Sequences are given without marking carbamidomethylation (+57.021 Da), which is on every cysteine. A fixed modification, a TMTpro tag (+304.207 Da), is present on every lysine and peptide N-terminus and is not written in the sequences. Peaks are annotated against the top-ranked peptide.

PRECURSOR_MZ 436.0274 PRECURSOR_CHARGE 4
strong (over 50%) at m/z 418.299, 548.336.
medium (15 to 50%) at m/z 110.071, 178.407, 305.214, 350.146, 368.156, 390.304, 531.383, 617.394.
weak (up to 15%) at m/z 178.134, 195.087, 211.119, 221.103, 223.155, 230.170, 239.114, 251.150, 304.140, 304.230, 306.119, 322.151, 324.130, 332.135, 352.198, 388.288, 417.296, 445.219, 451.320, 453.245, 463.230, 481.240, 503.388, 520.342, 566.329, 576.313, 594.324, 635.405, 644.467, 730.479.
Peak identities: 110.071 immonium H, 211.119 int TH-CO, 221.103 int TH-H2O, 223.155 int HL-CO, 239.114 int TH, 251.150 int HL, 305.214 whole tag, 350.146 int ETH-H2O, 352.198 int THL, 368.156 int ETH, 390.304 a1, 418.299 b1, 451.320 y1, 481.240 int LETH, 503.388 a2, 520.342 y2, 531.383 b2, 617.394 y3, 644.467 b3, 730.479 y4
Peptide candidates:
1. LLLETHLPS(-h2o)K (confidence 90%)
Modified residues: dehydration on S9
Cleavages seen: 7 of 9
Protein's organism: Homo sapiens
Measured neutral mass: 1740.080 Da
Residues whose order the peaks leave open: E4-H6

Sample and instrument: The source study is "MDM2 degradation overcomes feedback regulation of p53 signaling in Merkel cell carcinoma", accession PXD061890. Sample species: Homo sapiens. The digest was prepared with trypsin. Setup: Orbitrap Fusion Lumos, HCD.